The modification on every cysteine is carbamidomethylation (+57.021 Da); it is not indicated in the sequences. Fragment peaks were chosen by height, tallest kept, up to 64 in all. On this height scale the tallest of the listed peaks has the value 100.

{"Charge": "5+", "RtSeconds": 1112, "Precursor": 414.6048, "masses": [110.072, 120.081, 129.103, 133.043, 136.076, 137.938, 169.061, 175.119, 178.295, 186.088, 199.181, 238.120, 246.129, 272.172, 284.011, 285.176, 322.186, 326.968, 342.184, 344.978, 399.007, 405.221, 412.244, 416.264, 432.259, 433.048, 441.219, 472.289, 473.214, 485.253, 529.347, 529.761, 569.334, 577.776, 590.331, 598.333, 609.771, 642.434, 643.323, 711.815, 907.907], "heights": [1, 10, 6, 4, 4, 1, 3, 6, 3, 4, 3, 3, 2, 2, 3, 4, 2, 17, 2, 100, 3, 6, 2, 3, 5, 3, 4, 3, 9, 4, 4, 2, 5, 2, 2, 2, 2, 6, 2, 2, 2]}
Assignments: 175.119 y1, 432.259 y3, 342.184 y5^2, 473.214 y7^2, 529.761 y8^2, 609.771 y9^2, 711.815 y11^2, 441.219 y7-64^2, 577.776 y9-64^2, 199.181 a2, 110.072 immonium H, 120.081 immonium F, 133.043 immonium C(cam), 136.076 immonium Y
Matches: {"LLKEYGFCIM[+15.9949]DNHKER": "90%"}
Molecular formula: C90H141N25O27S2
Theoretical neutral mass: 2067.9870 Da
Intensity explained: 22%
Bonds covered: 7 of 15
Protein: DNA topoisomerase 1 (TOP1, P11387)
Location: 334-349
Species: Homo sapiens

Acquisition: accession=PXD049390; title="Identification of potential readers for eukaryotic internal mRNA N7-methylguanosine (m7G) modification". The sample was prepared from Homo sapiens. Experimental condition: strain: HepG2; material: cell lysate; extract: biotinylated RNA probe streptavidin pull-down; fraction: gel band 03. Proteins were subjected to digestion with trypsin. Measurements were performed with Orbitrap Fusion Lumos as the instrument.